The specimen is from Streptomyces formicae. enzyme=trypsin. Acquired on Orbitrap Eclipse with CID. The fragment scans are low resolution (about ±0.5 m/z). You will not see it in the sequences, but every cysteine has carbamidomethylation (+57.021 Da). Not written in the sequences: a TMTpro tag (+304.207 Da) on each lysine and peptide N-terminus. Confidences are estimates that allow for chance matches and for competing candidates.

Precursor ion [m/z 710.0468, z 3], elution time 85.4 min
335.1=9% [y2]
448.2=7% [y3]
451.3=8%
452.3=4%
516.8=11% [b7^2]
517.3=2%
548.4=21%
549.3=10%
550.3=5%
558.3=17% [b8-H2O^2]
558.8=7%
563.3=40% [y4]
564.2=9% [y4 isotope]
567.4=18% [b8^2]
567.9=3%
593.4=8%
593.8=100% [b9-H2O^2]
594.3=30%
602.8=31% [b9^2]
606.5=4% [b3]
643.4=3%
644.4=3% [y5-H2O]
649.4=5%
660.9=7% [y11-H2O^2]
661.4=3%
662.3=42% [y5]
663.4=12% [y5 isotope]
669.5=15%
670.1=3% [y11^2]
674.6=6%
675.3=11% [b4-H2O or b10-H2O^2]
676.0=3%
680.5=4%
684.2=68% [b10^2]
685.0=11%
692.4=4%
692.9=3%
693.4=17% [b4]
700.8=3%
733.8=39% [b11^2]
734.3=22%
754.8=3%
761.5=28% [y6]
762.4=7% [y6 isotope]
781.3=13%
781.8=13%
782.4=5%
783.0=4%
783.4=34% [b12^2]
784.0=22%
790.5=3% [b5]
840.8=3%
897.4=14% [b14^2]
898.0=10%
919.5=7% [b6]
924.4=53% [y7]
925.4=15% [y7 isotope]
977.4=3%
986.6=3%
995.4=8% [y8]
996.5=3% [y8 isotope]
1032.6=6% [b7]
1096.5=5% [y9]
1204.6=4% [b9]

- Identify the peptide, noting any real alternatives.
  TTVSPEITAYVVDICR (0.99)

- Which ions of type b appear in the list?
  b3, b4, b5, b6, b7, b8, b9, b10, b11, b12 and b14.

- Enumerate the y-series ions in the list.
  y2, y3, y4, y5, y6, y7, y8, y9 and y11.